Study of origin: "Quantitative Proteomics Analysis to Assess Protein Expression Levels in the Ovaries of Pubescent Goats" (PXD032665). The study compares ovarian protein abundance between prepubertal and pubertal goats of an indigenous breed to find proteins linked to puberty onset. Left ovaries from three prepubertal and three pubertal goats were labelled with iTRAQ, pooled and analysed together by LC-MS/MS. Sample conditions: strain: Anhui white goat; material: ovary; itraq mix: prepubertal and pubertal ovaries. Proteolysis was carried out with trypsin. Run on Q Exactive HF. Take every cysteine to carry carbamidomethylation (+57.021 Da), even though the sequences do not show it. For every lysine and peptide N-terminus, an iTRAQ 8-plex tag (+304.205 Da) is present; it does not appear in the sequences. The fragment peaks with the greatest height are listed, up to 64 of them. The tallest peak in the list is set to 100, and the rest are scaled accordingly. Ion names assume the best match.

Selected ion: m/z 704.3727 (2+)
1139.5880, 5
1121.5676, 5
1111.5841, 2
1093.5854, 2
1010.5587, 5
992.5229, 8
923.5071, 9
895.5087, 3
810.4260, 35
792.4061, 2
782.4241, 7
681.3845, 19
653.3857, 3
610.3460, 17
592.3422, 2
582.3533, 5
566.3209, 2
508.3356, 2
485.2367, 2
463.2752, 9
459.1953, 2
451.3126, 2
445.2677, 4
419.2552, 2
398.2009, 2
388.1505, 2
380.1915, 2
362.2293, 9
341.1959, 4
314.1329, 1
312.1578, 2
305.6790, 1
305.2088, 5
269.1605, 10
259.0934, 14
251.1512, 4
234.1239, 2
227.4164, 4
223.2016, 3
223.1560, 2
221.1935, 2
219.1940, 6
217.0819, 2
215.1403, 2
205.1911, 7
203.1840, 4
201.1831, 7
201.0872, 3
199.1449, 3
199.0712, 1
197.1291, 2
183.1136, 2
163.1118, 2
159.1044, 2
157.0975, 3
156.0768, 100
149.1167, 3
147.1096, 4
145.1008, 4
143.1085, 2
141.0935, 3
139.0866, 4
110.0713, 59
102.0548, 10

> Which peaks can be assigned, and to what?
156.08 is y1 +H, 269.16 is y2 +L, 398.20 is y3 +E, 485.24 is y4 +S, 362.23 is b1 +G, 463.28 is b2 +T, 610.35 is b3 +F, 681.38 is b4 +A, 810.43 is b5 +E, 923.51 is b6 +L, 1010.56 is b7 +S, 1139.59 is b8 +E, 251.15 is y2-H2O, 380.19 is y3-H2O, 445.27 is b2-H2O, 592.34 is b3-H2O, 792.41 is b5-H2O, 992.52 is b7-H2O, 1121.57 is b8-H2O, 582.35 is a3, 653.39 is a4, 895.51 is a6, 1111.58 is a8, 199.07 is SE-H2O internal, 201.09 is AE internal, 217.08 is SE internal, 102.05 is imm E, 110.07 is imm H, 305.21 is whole tag

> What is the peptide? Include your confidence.
GTFAELSELH (0.99)

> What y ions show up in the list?
y1, y2, y3 and y4.